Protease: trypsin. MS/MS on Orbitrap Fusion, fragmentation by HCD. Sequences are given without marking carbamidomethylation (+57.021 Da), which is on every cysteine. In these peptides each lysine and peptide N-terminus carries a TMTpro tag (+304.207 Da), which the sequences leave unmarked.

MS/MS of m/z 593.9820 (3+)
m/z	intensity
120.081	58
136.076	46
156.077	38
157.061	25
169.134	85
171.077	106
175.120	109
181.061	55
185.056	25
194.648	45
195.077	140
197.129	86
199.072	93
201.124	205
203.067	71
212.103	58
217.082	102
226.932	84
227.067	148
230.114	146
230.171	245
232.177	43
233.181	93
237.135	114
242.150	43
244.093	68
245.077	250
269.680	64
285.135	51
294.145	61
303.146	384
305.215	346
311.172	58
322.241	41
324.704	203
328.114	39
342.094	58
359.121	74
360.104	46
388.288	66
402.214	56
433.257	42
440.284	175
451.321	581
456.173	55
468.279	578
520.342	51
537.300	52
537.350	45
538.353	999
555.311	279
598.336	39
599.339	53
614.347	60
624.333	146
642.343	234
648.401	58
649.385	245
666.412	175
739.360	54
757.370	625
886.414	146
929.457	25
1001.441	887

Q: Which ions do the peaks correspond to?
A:
451.321	y1
538.353	y2
269.680	y2²⁺
666.412	y3
468.279	b1
555.311	b2
642.343	b3
757.370	b4
886.414	b5
1001.441	b6
520.342	y2-H2O
648.401	y3-H2O
649.385	y3-NH3
324.704	y3-H2O²⁺
537.300	b2-H2O
624.333	b3-H2O
739.360	b4-H2O
440.284	a1
614.347	a3
185.056	internal SD-H2O
203.067	internal SD
217.082	internal DE-CO
227.067	internal DE-H2O
242.150	internal LQ
245.077	internal DE
342.094	internal DED-H2O
360.104	internal DED
136.076	Imm-Y
305.215	intact tag

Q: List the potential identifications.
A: YSSDEDLQSK
P(correct): 99%

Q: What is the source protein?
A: Allograft inflammatory factor 1 (Aif1, P55009), residues 37 to 46.